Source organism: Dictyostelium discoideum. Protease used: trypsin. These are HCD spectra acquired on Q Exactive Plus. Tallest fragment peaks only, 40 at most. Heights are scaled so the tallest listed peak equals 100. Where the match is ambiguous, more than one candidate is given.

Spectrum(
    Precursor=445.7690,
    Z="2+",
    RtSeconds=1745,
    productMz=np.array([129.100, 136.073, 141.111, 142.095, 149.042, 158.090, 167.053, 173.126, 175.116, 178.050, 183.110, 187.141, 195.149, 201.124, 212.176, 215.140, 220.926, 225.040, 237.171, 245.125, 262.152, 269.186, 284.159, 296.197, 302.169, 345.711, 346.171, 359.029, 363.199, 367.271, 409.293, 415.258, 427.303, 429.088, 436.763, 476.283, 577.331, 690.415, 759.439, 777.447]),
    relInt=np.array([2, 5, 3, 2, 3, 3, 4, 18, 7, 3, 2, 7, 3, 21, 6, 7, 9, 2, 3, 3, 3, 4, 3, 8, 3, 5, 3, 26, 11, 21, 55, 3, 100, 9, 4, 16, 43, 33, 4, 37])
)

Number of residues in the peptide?
8 residues in total.

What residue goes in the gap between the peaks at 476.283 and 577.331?
For a gap of 101.048, the match is threonine (T), with residue mass 101.048.

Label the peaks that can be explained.
262.15	y2
363.20	y3
476.28	y4
577.33	y5
690.42	y6
345.71	y6++
777.45	y7
201.12	b2
415.26	b4
245.13	y2-NH3
346.17	y3-NH3
759.44	y7-H2O
183.11	b2-H2O
296.20	b3-H2O
436.76	prec-H2O++
215.14	internal IT
284.16	internal SIT-H2O
302.17	internal SIT

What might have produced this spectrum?
ISITLTSR
Match confidence: near certain, 99%